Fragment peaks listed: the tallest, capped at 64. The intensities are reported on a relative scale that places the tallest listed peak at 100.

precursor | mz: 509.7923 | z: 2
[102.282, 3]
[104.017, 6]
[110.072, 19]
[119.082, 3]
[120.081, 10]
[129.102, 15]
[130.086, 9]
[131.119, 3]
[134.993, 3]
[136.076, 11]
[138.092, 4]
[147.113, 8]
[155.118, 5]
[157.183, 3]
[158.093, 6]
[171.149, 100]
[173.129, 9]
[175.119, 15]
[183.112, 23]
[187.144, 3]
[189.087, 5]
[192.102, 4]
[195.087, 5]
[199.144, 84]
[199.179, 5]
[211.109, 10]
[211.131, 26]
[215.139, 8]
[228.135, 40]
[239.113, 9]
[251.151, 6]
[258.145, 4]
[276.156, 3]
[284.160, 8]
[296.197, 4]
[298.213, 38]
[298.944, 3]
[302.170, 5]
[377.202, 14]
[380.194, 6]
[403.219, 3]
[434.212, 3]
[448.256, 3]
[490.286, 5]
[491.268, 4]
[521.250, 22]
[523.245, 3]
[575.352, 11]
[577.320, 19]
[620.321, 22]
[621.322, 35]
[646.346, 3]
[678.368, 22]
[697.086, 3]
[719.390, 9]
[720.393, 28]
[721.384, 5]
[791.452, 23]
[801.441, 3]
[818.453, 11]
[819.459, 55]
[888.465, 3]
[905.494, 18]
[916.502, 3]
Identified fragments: 147.113: y1 +K, 276.156: y2 +E, 377.202: y3 +T, 490.286: y4 +I, 577.320: y5 +S, 678.368: y6 +T, 791.452: y7 +L, 905.494: y8 +N, 228.135: b2 +IN, 129.102: y1-18, 130.086: y1-17, 258.145: y2-18, 888.465: y8-17, 211.109: b2-17, 284.160: int. LTS-18, 302.170: int. LTS, 403.219: int. TSIT
ID: INLTSITEK
Assignment confidence: high
Not ruled out: none
Cleavages seen: 8 of 8; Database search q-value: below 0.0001; Observed mass: 1017.570 Da; Residues the ladder does not order: none

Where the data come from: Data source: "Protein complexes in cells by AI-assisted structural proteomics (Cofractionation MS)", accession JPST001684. Biological source: Bacillus subtilis subsp. subtilis str. 168. The proteins had been digested by trypsin. Recorded on Q Exactive.